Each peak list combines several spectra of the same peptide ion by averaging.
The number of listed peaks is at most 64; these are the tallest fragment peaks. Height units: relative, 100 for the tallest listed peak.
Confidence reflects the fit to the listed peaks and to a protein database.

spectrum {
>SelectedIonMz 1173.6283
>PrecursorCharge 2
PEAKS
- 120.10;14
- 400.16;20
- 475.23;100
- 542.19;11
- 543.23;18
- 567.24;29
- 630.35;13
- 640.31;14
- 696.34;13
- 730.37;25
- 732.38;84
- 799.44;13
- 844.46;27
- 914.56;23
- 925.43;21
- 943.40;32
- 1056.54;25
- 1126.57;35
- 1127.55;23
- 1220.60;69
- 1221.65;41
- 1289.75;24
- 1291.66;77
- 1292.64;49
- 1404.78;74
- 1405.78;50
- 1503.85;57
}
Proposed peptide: IKDWSNVVLAYEPVWAIGTGK (highly likely)
Modified residues: none | Molecular formula: C111H168N26O30 | Theoretical neutral mass: 2345.2420 Da | Matched intensity: 77% | Bond coverage: 9 of 20 | Stretches of unproven order: I1-W4, N6-V7, E12-V14, W15-A16, I17-K21
Assigned peaks: {"y5": 475.23, "y7": 732.38, "y12": 1291.66, "y13": 1404.78, "y11": 1220.60, "y14": 1503.85, "y13 iso1": 1405.78, "y12 iso1": 1292.64, "y11 iso1": 1221.65, "b10": 1126.57, "b11": 1289.75, "b10 iso1": 1127.55, "a8": 914.56, "b8-NH3": 925.43, "b4": 543.23, "b5": 630.35}

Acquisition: The analysed material came from Zea mays. Fragmentation was done with HCD. Fragment tolerance: 0.5 m/z.